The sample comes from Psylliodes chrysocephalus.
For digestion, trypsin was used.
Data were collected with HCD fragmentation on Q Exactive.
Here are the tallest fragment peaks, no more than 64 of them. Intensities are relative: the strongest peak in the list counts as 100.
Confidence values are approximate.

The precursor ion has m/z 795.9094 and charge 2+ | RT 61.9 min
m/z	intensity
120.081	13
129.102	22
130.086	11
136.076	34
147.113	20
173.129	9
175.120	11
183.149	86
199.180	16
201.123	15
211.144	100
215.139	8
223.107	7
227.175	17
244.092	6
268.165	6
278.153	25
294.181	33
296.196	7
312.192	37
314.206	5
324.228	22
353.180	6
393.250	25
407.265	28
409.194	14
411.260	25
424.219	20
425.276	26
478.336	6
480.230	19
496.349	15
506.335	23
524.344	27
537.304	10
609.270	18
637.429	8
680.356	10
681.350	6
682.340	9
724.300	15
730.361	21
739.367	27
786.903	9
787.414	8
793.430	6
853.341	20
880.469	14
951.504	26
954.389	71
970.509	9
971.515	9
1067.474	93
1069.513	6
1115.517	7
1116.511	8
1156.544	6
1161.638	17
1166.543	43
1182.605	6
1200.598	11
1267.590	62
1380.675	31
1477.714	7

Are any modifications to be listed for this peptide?
No, none to report.

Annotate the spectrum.
- 147.113: y1
- 278.153: y2
- 409.194: y3
- 480.230: y4
- 609.270: y5
- 724.300: y6
- 853.341: y7
- 954.389: y8
- 1067.474: y9
- 1166.543: y10
- 1267.590: y11
- 1380.675: y12
- 1477.714: y13
- 739.367: y13++
- 211.144: b2
- 324.228: b3
- 425.276: b4
- 524.344: b5
- 637.429: b6
- 129.102: y1-H2O
- 130.086: y1-NH3
- 730.361: y13-H2O++
- 407.265: b4-H2O
- 506.335: b5-H2O
- 183.149: a2
- 496.349: a5
- 786.903: precursor-H2O++
- 173.129: int(TV-CO)
- 201.123: int(TV)
- 215.139: int(LT)
- 294.181: int(PLT-H2O)
- 296.196: int(LTV-H2O)
- 312.192: int(PLT)
- 314.206: int(LTV)
- 411.260: int(PLTV)

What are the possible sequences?
LPLTVLTEDEAMMK
Posterior probability: 99%
Likely interfering peptide: QHQQGNQTSTNPIASIFAWTR, charge 3, m/z 795.73; its peaks: y1 175.120, y5 680.356, y6 793.430, y7 880.469, y8 951.504, y10 1161.638